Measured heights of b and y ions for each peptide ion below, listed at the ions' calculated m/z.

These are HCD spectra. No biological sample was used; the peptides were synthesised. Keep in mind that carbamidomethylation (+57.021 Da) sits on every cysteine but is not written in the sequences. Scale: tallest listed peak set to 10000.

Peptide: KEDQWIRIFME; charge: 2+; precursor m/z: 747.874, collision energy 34
-----
  148.060 | 4859 y1
  258.145 | 3157 b2
  279.101 | 5529 y2
  373.172 | 5755 b3
  426.169 | 988 y3
  478.751 | 6279 b7^2
  501.230 | 1036 b4
  535.293 | 3771 b8^2
  539.253 | 310 y4
  608.827 | 7205 b9^2
  674.348 | 4814 b10^2
  687.310 | 1521 b5
  695.354 | 8917 y5
  800.394 | 1606 b6
  808.439 | 8399 y6
  956.495 | 2255 b7
  994.518 | 8243 y7
  1069.579 | 1331 b8
  1122.576 | 6853 y8
  1216.647 | 1560 b9
  1237.603 | 10000 y9
  1347.688 | 369 b10
  1366.646 | 6415 y10
-----

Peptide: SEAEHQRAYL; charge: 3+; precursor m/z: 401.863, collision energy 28
-----
  132.102 | 6582 y1
  217.082 | 3059 b2
  295.165 | 1184 y2
  394.214 | 9092 y6^2
  419.694 | 1497 b7^2
  458.735 | 655 y7^2
  494.254 | 2827 y8^2
  522.303 | 3938 y4
  558.775 | 662 y9^2
  650.362 | 10000 y5
  787.421 | 6240 y6
  916.464 | 1371 y7
-----

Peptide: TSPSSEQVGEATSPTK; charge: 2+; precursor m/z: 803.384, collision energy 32
-----
  147.113 | 389 y1
  189.087 | 613 b2
  345.213 | 1570 y3
  373.172 | 375 b4
  432.245 | 1011 y4
  533.293 | 372 y5
  604.330 | 980 y6
  709.344 | 10000 y14^2
  717.305 | 283 b7
  733.373 | 416 y7
  752.860 | 431 y15^2
  790.394 | 4587 y8
  816.373 | 262 b8
  889.463 | 1996 y9
  1017.521 | 1532 y10
  1146.564 | 1129 y11
  1233.596 | 1775 y12
  1320.628 | 1453 y13
  1417.681 | 1078 y14
-----

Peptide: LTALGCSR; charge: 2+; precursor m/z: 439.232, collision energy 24
-----
  215.139 | 2590 b2
  286.176 | 743 b3
  296.647 | 385 y5^2
  332.166 | 482 y6^2
  382.690 | 189 y7^2
  399.260 | 111 b4
  422.182 | 353 y3
  479.203 | 5327 y4
  592.287 | 3423 y5
  663.324 | 10000 y6
  764.372 | 2375 y7
-----

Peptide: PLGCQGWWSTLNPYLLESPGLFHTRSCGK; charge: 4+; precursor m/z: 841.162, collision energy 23
-----
  147.113 | 397 y1
  211.144 | 580 b2
  268.166 | 526 b3
  556.255 | 1292 b5
  613.276 | 547 b6
  622.317 | 338 y16^3
  630.319 | 1095 y11^2
  654.668 | 8320 y17^3
  673.835 | 2136 y12^2
  692.683 | 2832 y18^3
  708.346 | 597 y6
  738.357 | 3435 y13^2
  794.899 | 4873 y14^2
  799.356 | 2727 b7
  851.441 | 4019 y15^2
  932.972 | 1660 y16^2
  981.499 | 10000 y17^2
  985.435 | 1681 b8
  1038.520 | 5195 y18^2
  1145.586 | 637 y20^2
  1173.515 | 1020 b10
  1189.102 | 995 y21^2
  1286.599 | 773 b11
  1400.642 | 1454 b12
-----

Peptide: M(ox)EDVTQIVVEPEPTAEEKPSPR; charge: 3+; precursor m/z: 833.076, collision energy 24
-----
  175.119 | 878 y1
  277.085 | 1730 b2
  392.112 | 3215 b3
  456.257 | 667 y4
  491.181 | 2805 b4
  556.291 | 3904 y10^2
  669.338 | 10000 y12^2
  720.287 | 1982 b6
  733.860 | 3015 y13^2
  783.394 | 5083 y14^2
  889.470 | 3479 y16^2
  932.439 | 1748 b8
  953.499 | 2164 y17^2
  1004.023 | 2942 y18^2
  1031.508 | 969 b9
  1111.071 | 999 y20^2
  1111.574 | 2791 y10
  1113.528 | 1385 b20^2
  1337.670 | 2400 y12
-----

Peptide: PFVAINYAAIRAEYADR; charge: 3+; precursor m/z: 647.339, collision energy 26
-----
  175.119 | 607 y1
  245.128 | 4021 b2
  344.197 | 1616 b3
  415.234 | 999 b4
  440.717 | 145 y7^2
  497.259 | 50 y8^2
  524.246 | 138 y4
  528.318 | 262 b5
  532.778 | 209 y9^2
  568.296 | 441 y10^2
  649.828 | 476 y11^2
  706.849 | 2632 y12^2
  763.392 | 3330 y13^2
  790.417 | 66 b14^2
  798.910 | 8184 y14^2
  805.424 | 140 b7
  848.444 | 10000 y15^2
  876.461 | 60 b8
  883.449 | 53 b16^2
  921.979 | 3401 y16^2
-----

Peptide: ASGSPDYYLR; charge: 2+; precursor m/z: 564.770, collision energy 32
-----
  159.076 | 2004 b2
  175.119 | 1009 y1
  216.098 | 335 b3
  288.203 | 478 y2
  303.130 | 1085 b4
  413.708 | 4902 y6^2
  451.266 | 1260 y3
  457.224 | 335 y7^2
  515.210 | 58 b6
  529.251 | 70 y9^2
  614.330 | 3662 y4
  729.357 | 1895 y5
  826.409 | 10000 y6
  913.441 | 790 y7
  970.463 | 1775 y8
  1057.495 | 346 y9
-----